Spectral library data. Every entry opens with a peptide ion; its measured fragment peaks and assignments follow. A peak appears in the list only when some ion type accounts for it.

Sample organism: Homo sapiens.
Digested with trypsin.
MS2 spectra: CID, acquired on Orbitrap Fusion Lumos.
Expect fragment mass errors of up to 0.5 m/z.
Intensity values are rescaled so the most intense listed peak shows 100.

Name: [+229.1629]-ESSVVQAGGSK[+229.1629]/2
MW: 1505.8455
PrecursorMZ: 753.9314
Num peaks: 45
331.24 12 a1
359.25 32 b1
376.31 18 y1
418.24 6 a2
446.23 20 b2
463.35 16 y2
505.30 8 a3
515.24 7 b3-H2O
520.32 23 y3
531.24 22 y9²⁺
533.29 40 b3
577.40 92 y4
604.37 28 a4
614.29 15 b4-H2O
630.48 4 y5-H2O
632.35 96 b4
633.33 3 b4 isotope
648.45 81 y5
649.40 4 y5 isotope
703.48 9 a5
713.40 10 b5-H2O
731.43 93 b5
732.37 14 b5 isotope
745.15 73 precursor-H2O²⁺
758.50 10 y6-H2O
759.46 29 y6-NH3
776.44 73 y6
777.38 3 y6 isotope
831.49 9 a6
859.49 74 b6
860.45 5 b6 isotope
875.56 100 y7
876.41 5 y7 isotope
902.58 4 a7
930.57 61 b7
931.40 4 b7 isotope
974.66 23 y8
987.53 20 b8
1043.68 3 y9-H2O
1044.53 11 b9
1061.62 27 y9
1062.48 4 y9 isotope
1131.63 16 b10
1148.70 60 y10
1149.65 18 y10 isotope
Match confidence: 99%

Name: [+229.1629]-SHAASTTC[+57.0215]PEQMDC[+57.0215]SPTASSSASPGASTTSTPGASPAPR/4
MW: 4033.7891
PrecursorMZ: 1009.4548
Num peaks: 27
440.22 9 y4
523.44 15 b8²⁺
527.27 17 y5
528.26 5 y5 isotope
636.42 4 b10²⁺
655.38 11 y7
700.69 9 b11²⁺
728.22 9 y16²⁺
752.44 100 y8
753.41 45 y8 isotope
766.03 16 b12²⁺
823.86 9 b13²⁺
853.56 14 y9
854.55 7 y9 isotope
903.64 14 b14²⁺
940.49 23 y10
941.52 9 y10 isotope
946.87 10 b15²⁺
1041.46 11 y11
1042.47 5 y11 isotope
1125.13 5 b19²⁺
1229.67 6 y13
1247.86 31 b22²⁺
1291.34 73 b23²⁺
1404.00 14 b26²⁺
1447.46 13 y30²⁺ or b27²⁺
1642.45 23 b31²⁺
Match confidence: 99%

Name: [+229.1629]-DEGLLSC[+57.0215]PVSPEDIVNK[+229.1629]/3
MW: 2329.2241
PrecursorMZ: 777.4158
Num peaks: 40
376.35 21 y1
473.34 8 y2-NH3
490.40 72 y2
491.39 3 y2 isotope
522.40 41 y7²⁺
531.34 5 b3
551.33 4 b8²⁺
557.08 8 y8-H2O²⁺
565.94 46 y8²⁺
572.43 7 y3-NH3
589.48 79 y3
590.49 4 y3 isotope
600.94 21 b9²⁺
644.45 53 b4 or b10²⁺
655.13 10 y10-H2O²⁺
664.02 58 y10²⁺
702.56 8 y4
743.99 14 y11²⁺
757.49 34 b5 or b12²⁺
815.01 13 b13²⁺
817.58 8 y5
826.51 5 b6-H2O
844.50 30 b6
871.63 67 b14²⁺
921.13 59 b15²⁺
946.60 3 y6
978.11 10 b16²⁺
986.49 8 b7-H2O
1004.56 100 b7
1005.56 10 b7 isotope
1025.62 5 y7-H2O
1043.62 57 y7
1044.63 5 y7 isotope
1130.64 30 y8
1131.65 4 y8 isotope
1200.64 59 b9
1201.57 8 b9 isotope
1287.67 47 b10
1288.64 6 b10 isotope
1326.79 8 y10
Match confidence: 99%